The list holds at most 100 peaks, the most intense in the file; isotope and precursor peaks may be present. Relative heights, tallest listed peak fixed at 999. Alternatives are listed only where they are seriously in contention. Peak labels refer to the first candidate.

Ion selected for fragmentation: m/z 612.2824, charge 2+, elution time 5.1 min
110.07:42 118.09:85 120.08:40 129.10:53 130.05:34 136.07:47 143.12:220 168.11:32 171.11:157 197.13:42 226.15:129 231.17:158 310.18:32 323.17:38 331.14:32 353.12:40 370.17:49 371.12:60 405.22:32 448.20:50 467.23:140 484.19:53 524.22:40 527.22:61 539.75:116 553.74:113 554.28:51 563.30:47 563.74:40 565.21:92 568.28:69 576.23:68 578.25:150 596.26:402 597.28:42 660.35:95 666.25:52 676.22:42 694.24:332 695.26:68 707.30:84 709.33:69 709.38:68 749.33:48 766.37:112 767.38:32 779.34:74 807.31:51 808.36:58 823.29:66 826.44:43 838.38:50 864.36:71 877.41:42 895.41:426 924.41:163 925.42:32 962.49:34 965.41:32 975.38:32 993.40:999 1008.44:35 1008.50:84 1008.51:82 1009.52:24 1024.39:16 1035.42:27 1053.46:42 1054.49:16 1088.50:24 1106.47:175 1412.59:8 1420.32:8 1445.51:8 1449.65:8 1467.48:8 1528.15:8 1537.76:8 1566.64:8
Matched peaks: y1 +V = 118.09, y2 +I = 231.17, y8 = 924.41, y9 +E = 1053.46, y9^2 = 527.22, b2 +GL = 171.11, b7 = 749.33, b8 +D = 864.36, b9 +E = 993.40, b10 +I = 1106.47, b10^2 = 553.74, y8-H3PO4 = 826.44, y9-H2O = 1035.42, b8-H3PO4 = 766.37, b9-H3PO4 = 895.41, b9-H2O = 975.38, b9-H3PO4^2 = 448.20, b10-H3PO4 = 1008.50, a2 = 143.12, prec-H3PO4^2 = 563.30, internal-PK = 226.15, internal-PKGS(ph)DE = 694.24, b8-H3PO4 13C = 767.38
Leading candidate: GLEPKGS(ph)DEIV (near certain, 99%)
PTMs: phosphorylation on S7 | Calculated monoisotopic mass: 1222.5482 Da | Precursor mass error: +1.6 ppm | Share of listed intensity explained: 55% | Bonds covered: 6 of 10 | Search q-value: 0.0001 | Stretches of unproven order: G1-L2, P4-S7

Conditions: Recorded for this sample: organism: Physcomitrella patens. The peptides result from digestion with trypsin. Instrument: TripleTOF 5600.